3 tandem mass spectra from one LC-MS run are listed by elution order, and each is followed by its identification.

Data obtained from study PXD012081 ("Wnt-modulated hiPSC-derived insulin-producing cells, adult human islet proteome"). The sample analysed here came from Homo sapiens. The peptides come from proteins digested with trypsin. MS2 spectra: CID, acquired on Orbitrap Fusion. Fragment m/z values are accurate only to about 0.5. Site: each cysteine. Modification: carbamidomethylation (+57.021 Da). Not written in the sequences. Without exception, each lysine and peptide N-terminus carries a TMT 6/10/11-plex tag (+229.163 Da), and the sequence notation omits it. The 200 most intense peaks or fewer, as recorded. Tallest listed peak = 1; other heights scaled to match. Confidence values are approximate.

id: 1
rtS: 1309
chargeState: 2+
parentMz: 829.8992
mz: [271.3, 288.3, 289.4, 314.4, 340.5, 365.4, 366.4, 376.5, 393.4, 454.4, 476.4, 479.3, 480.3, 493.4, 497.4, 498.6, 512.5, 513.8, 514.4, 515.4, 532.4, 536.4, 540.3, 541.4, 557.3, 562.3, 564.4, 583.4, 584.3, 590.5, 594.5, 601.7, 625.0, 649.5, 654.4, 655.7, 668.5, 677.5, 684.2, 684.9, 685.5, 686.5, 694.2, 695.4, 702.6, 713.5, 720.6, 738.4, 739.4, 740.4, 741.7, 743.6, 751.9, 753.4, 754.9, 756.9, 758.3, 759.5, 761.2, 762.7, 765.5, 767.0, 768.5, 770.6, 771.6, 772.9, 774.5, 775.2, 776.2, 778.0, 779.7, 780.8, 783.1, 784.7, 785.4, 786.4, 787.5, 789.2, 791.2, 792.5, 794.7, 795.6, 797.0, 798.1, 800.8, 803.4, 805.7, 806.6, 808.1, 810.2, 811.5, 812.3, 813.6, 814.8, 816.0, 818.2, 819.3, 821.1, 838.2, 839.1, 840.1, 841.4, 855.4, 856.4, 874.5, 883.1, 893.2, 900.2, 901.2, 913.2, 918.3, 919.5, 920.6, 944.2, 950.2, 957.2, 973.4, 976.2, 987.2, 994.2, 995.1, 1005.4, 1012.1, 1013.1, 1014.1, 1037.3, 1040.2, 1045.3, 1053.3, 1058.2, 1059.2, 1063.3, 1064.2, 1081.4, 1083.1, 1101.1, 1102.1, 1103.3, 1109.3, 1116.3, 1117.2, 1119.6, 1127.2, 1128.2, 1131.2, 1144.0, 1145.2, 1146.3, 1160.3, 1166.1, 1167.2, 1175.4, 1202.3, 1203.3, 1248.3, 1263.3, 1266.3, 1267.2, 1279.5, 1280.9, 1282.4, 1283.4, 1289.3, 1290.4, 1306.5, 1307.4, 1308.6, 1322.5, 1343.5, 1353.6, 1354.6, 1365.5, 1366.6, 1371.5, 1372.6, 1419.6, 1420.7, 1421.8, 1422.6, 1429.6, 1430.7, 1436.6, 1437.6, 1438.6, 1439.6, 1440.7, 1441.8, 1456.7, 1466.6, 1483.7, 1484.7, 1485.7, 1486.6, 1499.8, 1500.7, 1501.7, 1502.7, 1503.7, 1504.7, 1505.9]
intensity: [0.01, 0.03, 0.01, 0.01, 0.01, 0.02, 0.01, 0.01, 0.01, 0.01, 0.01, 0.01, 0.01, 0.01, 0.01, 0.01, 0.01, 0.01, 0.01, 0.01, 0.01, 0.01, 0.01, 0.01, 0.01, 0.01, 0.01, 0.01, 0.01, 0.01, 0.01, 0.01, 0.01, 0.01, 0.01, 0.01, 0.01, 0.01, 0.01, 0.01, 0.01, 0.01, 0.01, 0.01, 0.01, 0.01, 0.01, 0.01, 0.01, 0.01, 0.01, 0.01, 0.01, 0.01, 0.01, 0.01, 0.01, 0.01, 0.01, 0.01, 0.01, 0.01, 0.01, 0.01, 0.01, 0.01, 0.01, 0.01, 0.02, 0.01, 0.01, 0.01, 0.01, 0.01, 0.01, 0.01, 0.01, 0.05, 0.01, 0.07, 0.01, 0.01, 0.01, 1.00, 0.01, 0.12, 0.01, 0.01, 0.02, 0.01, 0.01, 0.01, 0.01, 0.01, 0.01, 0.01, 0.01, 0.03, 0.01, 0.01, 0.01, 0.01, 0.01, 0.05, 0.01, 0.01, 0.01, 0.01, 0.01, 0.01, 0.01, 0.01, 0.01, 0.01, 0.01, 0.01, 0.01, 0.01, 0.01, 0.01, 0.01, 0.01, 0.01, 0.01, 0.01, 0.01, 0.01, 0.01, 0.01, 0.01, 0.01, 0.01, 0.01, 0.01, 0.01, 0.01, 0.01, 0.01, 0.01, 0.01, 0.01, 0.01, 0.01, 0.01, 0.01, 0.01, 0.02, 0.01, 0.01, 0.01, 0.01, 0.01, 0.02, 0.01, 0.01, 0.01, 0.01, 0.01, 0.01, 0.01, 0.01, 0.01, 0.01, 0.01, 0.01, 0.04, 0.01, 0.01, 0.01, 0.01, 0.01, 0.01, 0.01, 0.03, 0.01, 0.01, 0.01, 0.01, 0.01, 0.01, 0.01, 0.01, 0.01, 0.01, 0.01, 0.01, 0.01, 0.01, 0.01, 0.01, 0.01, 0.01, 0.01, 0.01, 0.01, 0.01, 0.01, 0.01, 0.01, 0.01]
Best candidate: YM(+15.99)NSDTTSPELR
Confidence: probable, 90%
Peaks accounted for:
  288.3 y2
  803.4 y7
  821.1 precursor-H2O^2
  856.4 b5
  1371.5 b10
  1372.6 b10+i

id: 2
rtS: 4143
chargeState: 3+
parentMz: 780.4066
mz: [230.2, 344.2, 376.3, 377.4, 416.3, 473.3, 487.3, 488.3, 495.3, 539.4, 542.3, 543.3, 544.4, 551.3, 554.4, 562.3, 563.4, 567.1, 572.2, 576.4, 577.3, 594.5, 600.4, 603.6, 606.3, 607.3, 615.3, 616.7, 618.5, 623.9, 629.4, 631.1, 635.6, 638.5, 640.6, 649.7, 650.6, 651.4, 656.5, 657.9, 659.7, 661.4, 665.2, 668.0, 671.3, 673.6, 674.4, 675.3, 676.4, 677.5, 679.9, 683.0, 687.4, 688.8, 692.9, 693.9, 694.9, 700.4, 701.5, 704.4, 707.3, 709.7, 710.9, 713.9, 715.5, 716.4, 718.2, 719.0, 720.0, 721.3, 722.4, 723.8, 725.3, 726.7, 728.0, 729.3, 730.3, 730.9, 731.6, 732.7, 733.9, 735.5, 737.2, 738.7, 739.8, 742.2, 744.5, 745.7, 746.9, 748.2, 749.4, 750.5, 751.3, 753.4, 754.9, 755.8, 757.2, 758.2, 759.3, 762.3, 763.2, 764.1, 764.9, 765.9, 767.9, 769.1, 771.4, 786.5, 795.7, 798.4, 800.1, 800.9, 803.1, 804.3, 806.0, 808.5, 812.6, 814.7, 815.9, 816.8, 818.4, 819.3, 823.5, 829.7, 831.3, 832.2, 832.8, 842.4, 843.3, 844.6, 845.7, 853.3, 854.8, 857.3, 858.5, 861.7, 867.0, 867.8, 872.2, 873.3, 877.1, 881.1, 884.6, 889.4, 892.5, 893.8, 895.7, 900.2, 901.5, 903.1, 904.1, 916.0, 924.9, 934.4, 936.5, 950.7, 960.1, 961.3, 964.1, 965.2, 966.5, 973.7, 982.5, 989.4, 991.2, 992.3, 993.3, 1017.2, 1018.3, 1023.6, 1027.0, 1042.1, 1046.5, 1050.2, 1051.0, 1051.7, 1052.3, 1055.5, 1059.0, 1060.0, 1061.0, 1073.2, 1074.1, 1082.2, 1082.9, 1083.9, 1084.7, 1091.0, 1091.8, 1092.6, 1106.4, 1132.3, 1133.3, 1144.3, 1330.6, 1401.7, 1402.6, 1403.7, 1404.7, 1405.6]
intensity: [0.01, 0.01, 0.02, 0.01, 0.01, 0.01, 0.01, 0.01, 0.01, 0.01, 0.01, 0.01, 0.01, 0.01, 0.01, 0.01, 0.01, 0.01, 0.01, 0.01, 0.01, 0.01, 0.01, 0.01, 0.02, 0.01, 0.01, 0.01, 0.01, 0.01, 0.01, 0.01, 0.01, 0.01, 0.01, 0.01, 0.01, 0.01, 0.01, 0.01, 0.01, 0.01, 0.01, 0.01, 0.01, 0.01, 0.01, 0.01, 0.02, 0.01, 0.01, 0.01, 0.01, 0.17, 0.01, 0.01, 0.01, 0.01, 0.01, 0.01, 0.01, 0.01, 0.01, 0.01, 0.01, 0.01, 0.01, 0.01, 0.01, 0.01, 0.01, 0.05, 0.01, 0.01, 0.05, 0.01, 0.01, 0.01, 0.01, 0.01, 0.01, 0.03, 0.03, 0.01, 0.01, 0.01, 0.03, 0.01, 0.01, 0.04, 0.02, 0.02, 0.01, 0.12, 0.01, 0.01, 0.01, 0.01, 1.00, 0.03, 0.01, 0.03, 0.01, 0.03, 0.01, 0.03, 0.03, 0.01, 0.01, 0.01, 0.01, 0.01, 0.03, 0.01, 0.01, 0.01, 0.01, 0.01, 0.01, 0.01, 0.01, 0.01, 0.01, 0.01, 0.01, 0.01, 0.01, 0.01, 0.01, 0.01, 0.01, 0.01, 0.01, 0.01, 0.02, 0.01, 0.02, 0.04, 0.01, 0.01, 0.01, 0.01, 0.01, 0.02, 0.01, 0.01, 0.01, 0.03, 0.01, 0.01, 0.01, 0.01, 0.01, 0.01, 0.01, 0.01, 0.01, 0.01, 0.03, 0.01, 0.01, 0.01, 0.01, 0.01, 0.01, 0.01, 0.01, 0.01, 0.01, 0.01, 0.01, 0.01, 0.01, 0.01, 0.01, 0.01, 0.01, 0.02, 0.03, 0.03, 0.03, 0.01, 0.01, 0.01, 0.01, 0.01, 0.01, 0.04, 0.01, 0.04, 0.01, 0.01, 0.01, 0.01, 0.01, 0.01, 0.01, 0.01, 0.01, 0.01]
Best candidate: NM(+15.99)DENDKGWVNWK
Confidence: probable, 90%
Peaks accounted for:
  376.3 y1
  377.4 y1+i
  676.4 y3
  677.5 y3+i
  688.8 y7^2
  735.5 b4
  803.1 y9^2
  867.8 y10^2

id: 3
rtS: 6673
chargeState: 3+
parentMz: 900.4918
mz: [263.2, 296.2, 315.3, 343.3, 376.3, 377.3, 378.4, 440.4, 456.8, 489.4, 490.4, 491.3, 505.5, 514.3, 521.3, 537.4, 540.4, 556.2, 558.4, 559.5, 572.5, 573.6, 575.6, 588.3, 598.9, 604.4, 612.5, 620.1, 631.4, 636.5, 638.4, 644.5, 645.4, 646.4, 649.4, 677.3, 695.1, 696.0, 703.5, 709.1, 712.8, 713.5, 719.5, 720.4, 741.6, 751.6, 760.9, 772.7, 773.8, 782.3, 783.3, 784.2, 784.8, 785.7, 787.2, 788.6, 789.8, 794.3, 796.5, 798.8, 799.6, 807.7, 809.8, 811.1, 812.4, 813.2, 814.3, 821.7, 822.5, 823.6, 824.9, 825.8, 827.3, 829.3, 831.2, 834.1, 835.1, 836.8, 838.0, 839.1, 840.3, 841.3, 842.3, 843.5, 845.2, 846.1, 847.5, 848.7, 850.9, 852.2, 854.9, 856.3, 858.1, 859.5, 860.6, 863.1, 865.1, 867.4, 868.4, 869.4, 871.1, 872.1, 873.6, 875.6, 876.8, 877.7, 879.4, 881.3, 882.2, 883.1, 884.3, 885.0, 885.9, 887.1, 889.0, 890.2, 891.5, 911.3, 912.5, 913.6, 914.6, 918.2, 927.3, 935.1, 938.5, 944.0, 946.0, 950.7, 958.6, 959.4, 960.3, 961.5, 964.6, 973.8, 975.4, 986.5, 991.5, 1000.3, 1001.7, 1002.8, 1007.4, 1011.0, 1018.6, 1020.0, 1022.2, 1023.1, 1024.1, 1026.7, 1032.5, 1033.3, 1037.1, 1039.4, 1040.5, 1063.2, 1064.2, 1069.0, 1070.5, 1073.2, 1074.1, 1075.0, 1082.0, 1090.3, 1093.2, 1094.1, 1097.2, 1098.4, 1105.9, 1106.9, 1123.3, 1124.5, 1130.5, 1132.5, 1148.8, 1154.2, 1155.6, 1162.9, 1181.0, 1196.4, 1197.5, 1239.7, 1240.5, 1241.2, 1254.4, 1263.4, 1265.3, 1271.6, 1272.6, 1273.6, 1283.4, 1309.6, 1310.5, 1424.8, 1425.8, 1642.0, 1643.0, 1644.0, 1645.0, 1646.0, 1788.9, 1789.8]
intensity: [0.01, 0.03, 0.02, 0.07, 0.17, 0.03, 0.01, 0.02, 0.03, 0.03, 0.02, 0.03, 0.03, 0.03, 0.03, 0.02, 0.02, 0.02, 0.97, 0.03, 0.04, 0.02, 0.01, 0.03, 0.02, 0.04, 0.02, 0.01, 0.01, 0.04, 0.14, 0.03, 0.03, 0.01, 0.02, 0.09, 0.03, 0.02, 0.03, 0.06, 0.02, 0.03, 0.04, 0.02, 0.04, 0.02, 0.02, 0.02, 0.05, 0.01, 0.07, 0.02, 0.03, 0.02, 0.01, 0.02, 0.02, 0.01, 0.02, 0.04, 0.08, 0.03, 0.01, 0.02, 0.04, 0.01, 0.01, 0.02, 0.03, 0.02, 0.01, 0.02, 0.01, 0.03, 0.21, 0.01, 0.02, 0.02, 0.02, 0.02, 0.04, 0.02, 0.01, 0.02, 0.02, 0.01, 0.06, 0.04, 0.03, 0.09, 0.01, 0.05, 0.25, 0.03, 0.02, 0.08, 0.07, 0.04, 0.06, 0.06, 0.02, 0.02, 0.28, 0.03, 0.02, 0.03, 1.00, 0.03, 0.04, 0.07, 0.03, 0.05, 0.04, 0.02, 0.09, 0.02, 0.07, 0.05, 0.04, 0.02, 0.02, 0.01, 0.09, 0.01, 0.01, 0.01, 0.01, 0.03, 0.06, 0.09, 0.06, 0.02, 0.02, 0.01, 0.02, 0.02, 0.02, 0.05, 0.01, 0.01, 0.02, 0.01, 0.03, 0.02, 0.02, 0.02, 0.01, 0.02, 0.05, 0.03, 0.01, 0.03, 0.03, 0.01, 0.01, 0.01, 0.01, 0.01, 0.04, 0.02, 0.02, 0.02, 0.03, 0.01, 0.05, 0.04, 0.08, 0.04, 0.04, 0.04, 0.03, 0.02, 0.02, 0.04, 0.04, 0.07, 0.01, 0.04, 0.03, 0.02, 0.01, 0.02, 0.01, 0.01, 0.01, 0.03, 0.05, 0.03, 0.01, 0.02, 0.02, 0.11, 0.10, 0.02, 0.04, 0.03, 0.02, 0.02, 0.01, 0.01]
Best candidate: M(+15.99)KIPETLEEDQQFM(+15.99)LK
Confidence: confident, 99%
Peaks accounted for:
  376.3 y1
  489.4 y2
  636.5 y3
  783.3 y4
  784.2 y4+i
  831.2 b10^2
  847.5 b3
  927.3 y13^2
  959.4 b12^2